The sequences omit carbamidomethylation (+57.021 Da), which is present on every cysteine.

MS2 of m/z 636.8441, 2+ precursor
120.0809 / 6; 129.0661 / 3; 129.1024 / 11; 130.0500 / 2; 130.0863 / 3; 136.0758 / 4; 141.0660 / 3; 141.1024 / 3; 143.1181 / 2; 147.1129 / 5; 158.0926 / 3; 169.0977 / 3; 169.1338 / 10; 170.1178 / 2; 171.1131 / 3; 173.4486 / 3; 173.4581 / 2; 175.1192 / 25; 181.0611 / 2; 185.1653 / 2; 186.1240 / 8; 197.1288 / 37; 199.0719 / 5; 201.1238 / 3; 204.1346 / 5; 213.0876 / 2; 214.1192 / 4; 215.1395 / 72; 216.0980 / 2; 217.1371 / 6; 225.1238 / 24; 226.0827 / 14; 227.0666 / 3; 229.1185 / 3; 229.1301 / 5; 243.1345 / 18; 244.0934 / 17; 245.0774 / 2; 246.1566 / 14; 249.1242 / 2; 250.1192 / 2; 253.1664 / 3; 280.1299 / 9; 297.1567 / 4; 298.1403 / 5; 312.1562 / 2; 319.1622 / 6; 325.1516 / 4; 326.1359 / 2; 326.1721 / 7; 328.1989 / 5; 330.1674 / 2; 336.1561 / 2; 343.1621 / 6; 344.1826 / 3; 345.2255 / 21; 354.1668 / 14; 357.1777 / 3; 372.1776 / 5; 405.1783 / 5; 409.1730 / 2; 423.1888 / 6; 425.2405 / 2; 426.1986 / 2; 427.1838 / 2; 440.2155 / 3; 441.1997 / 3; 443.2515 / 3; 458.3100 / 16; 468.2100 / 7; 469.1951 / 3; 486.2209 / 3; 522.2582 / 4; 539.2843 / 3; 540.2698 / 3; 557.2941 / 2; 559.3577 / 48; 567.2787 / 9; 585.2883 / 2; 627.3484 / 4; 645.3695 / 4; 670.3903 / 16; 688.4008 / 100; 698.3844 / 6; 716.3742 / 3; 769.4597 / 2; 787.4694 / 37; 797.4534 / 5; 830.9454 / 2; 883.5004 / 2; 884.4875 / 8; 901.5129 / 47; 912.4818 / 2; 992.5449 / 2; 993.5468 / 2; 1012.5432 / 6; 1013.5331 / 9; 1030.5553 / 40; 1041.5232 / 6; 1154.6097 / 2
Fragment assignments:
- 175.1192: y(1)
- 246.1566: y(2)
- 345.2255: y(3)
- 458.3100: y(4)
- 559.3577: y(5)
- 688.4008: y(6)
- 787.4694: y(7)
- 901.5129: y(8)
- 1030.5553: y(9)
- 243.1345: b(2)
- 372.1776: b(3)
- 486.2209: b(4)
- 585.2883: b(5)
- 158.0926: y(1)-NH3
- 229.1301: y(2)-NH3
- 328.1989: y(3)-NH3
- 670.3903: y(6)-H2O
- 769.4597: y(7)-H2O
- 883.5004: y(8)-H2O
- 884.4875: y(8)-NH3
- 1012.5432: y(9)-H2O
- 1013.5331: y(9)-NH3
- 225.1238: b(2)-H2O
- 354.1668: b(3)-H2O
- 468.2100: b(4)-H2O
- 469.1951: b(4)-NH3
- 567.2787: b(5)-H2O
- 215.1395: a(2)
- 344.1826: a(3)
- 557.2941: a(5)
- 143.1181: internal-VA-CO
- 171.1131: internal-VA
- 186.1240: internal-NV-CO
- 201.1238: internal-VE-CO
- 214.1192: internal-NV
- 216.0980: internal-EN-CO
- 226.0827: internal-EN-H2O
- 229.1185: internal-VE
- 244.0934: internal-EN
- 312.1562: internal-VET-H2O
- 325.1516: internal-ENV-H2O
- 330.1674: internal-VET
- 343.1621: internal-ENV
- 357.1777: internal-LEN
- 443.2515: internal-VETI
Suggested sequence: ELENVETIVAR [99%]
Mods: none | Theoretical neutral mass: 1271.6721 Da | Precursor mass error: +1.2 ppm | Explained intensity: 73% | Bond coverage: 9 of 10 | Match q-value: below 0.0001 | Source protein: site-specific DNA-methyltransferase (adenine-specific) (hsdM, D5RDS5) | Position in protein: 693-703 | Residues whose order the peaks leave open: E1-L2

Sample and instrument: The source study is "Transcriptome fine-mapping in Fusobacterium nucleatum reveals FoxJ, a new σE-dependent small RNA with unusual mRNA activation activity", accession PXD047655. The sample was obtained from Fusobacterium nucleatum subsp. nucleatum ATCC 23726. Recorded for this sample: strain: ATCC 23726; material: cells; genome: NZ_CP028109.1. Proteins were digested with trypsin. Instrument: Orbitrap Fusion (fragmentation by HCD).